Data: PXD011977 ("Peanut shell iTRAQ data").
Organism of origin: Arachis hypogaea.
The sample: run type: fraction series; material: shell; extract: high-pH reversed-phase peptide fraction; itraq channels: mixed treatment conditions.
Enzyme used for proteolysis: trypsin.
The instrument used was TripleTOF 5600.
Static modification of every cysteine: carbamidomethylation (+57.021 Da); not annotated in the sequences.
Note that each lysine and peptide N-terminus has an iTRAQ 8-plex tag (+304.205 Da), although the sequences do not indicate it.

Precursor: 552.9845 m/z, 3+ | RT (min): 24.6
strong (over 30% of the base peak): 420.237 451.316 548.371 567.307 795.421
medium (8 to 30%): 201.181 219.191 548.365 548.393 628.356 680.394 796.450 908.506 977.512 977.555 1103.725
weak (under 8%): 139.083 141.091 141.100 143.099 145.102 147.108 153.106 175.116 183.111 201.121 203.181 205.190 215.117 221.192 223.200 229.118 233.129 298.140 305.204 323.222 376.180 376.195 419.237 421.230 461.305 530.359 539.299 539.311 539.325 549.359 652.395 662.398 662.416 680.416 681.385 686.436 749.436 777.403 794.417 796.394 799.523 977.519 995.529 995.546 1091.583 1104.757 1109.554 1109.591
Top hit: DFLDISNPK, near certain, 99%
Modified residues: only the fixed ones; Error: -1.6 ppm; Share of listed intensity explained: 58%; Cleavages seen: 8 of 8; Precursor neutral mass: 1655.932 Da
Fragment annotation: internal LD at 229.118 | b1 at 420.237 | y1 at 451.316 | y2-H2O at 530.359 | a2 at 539.311 | y2 at 548.371 | b2 at 567.307 | a3 at 652.395 | y3 at 662.416 | b3 at 680.394 | y4 at 749.436 | b4-H2O at 777.403 | b4 at 795.421 | b5 at 908.506 | b6-H2O at 977.519 | y6 at 977.555 | b6 at 995.529 | b7-H2O at 1091.583 | b7 at 1109.591